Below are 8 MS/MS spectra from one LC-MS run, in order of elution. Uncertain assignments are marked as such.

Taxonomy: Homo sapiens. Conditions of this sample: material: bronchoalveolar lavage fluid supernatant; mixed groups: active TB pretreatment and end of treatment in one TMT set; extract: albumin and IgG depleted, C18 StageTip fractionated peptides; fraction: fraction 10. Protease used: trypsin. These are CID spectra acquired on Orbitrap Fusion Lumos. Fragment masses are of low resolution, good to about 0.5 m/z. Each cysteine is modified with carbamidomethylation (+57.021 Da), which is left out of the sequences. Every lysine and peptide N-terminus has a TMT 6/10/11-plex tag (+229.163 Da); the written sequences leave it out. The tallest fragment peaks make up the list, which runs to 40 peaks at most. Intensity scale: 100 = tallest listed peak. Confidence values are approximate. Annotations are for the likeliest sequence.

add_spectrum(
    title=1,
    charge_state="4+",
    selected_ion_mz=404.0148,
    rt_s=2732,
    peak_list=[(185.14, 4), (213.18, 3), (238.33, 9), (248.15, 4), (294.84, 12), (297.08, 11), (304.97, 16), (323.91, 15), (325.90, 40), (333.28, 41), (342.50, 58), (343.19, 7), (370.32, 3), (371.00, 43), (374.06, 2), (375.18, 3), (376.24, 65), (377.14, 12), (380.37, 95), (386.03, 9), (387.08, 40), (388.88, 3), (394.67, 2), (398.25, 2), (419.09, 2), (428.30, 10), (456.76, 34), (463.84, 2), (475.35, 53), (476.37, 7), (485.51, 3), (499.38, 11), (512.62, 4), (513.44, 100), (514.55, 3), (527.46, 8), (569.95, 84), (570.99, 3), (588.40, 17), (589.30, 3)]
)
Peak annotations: 376.24 y1 +K, 475.35 y2 +V, 238.33 y2++, 588.40 y3 +L, 294.84 y3++
ID: FVLHAVQLVK picked at isotope +1 - 90%
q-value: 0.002

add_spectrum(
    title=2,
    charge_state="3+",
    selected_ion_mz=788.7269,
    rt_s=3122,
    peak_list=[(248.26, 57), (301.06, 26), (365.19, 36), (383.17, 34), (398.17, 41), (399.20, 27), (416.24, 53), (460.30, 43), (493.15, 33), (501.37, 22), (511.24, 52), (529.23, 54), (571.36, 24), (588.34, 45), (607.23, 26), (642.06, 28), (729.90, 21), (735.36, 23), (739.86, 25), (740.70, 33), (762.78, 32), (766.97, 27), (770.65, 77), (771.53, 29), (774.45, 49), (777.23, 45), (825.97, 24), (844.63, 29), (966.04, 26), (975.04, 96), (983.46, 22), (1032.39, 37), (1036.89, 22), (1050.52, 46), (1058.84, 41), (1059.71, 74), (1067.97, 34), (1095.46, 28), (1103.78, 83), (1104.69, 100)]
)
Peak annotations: no assignments
ID: no peptide assigned

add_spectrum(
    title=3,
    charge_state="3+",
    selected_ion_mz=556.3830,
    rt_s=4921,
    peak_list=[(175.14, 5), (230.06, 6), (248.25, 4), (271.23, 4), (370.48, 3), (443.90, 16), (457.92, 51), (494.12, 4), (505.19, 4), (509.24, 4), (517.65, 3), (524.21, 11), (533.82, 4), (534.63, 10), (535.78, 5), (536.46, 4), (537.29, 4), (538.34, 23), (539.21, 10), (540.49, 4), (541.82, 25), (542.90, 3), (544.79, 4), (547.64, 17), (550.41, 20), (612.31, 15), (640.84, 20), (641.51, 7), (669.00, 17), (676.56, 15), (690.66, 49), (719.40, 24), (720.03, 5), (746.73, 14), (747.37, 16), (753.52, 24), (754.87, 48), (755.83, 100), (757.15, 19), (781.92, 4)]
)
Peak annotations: 175.14 y1 +R, 753.52 y7, 669.00 y10++ +LLK, 457.92 b4++, 640.84 b8++, 690.66 b9++ +V, 747.37 b10++ +L, 443.90 y4 or b2, 612.31 y9++ or b7++, 550.41 precursor-H2O+++
ID: TLLKPVLGVLR - 99%
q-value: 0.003

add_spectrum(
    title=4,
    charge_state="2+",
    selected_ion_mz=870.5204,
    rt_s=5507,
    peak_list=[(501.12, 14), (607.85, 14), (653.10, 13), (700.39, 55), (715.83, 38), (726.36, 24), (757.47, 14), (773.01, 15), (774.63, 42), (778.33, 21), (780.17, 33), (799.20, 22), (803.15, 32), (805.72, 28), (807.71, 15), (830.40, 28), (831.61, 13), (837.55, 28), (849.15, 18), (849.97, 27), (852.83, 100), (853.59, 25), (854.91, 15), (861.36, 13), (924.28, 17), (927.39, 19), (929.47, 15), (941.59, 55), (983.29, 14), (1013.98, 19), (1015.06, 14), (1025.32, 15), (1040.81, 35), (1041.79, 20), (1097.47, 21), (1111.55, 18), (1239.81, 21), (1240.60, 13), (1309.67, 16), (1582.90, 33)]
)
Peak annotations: 941.59 y9, 1040.81 y10 +V, 1111.55 y11 +A, 1239.81 y12 +Q, 501.12 b3 +SAL, 700.39 b5 +QA, 799.20 b6 +V, 927.39 b7 +Q, 1097.47 b9 +GL, 1309.67 b11 +LV, 861.36 precursor-H2O++, 1041.79 y10 isotope
ID: SALQAVQGLLVAQGR - 99%
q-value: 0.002

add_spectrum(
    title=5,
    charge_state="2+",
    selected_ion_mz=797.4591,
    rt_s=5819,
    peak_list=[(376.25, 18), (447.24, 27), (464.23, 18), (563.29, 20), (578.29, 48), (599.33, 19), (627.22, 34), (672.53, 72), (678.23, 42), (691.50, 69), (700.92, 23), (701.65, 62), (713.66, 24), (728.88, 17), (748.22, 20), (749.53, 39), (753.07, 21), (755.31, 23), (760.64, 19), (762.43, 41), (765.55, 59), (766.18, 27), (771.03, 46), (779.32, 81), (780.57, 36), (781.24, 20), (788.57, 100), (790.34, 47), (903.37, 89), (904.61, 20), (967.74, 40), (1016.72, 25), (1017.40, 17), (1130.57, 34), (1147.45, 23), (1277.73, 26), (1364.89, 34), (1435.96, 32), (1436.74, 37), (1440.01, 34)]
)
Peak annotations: 376.25 y1 +K, 447.24 y2 +A, 578.29 y3 +M, 691.50 y4 +I, 967.74 y6 +YL, 1130.57 y7 +Y, 1277.73 y8 +F, 464.23 b2 +SF, 627.22 b3 +Y, 790.34 b4 +Y, 903.37 b5 +L, 1016.72 b6 +I, 1147.45 b7 +M, 599.33 a3, 788.57 precursor-H2O++
ID: SFYYLIMAK - 99%
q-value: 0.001

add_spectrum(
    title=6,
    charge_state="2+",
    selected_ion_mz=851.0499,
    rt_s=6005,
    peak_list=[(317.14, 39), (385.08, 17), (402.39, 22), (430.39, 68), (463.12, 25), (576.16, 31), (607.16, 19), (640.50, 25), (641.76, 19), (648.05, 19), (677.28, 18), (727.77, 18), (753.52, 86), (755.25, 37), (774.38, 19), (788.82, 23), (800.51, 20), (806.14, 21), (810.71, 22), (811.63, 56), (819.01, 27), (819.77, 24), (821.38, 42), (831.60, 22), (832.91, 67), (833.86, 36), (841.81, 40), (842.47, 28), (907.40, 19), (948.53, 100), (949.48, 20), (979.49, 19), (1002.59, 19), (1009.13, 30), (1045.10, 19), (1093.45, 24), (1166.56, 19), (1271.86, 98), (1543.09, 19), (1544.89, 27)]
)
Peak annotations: 463.12 y2 +SK, 576.16 y3 +L, 948.53 y7, 1271.86 y10 +PLI, 317.14 b1 +S, 430.39 b2 +L, 640.50 b4 +PL, 753.52 b5 +I, 907.40 b7-H2O, 402.39 a2, 841.81 precursor-H2O++, 949.48 y7 isotope
ID: SLPLITASILSK - 98%
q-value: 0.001

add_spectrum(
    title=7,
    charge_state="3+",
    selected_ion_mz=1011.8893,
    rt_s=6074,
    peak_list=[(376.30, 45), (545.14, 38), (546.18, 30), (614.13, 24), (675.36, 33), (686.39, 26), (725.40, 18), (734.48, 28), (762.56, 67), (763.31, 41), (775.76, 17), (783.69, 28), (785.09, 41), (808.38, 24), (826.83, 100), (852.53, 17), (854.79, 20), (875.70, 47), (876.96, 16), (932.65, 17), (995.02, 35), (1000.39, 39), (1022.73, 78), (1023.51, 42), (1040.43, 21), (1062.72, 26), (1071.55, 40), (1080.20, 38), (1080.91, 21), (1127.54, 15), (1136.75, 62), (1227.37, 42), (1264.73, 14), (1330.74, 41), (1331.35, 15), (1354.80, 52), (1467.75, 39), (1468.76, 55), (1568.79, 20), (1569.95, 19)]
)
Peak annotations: 376.30 y1 +K, 675.36 y4 +EGL, 762.56 y5 +S, 875.70 y6 +L, 1022.73 y7 +F, 686.39 b4, 614.13 b9++, 1354.80 b10 +Q, 1467.75 b11 +L, 734.48 b11++, 1568.79 b12 +T, 785.09 b12++, 1080.20 b18++, 1136.75 b19++ +L, 826.83 b13-H2O++, 1127.54 b19-H2O++, 783.69 b5 or y13++, 1569.95 b12 isotope
ID: TLNQPDSQLQLTTGN[Deamidated]GLFLSEGLK - 90%

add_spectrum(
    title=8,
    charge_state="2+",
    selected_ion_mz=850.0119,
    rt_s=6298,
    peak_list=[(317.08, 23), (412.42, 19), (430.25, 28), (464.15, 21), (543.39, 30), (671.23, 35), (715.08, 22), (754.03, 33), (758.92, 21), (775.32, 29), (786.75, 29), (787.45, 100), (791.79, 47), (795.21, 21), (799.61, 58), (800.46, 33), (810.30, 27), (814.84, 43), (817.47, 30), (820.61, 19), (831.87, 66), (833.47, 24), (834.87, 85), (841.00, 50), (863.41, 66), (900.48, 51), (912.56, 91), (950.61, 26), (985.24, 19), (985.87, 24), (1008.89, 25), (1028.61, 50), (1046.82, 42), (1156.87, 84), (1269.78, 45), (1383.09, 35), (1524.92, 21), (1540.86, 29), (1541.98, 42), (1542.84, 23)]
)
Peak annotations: 464.15 y4, 787.45 y7 +PLL, 900.48 y8 +L, 1028.61 y9 +Q, 1156.87 y10 +Q, 1269.78 y11 +L, 1383.09 y12 +I, 317.08 b1 +S, 430.25 b2 +I, 543.39 b3 +L, 671.23 b4 +Q, 799.61 b5 +Q, 912.56 b6 +L, 1524.92 b12, 412.42 b2-H2O, 841.00 precursor-H2O++, 800.46 b5 isotope
ID: SILQQLPLLSAMR - 99%
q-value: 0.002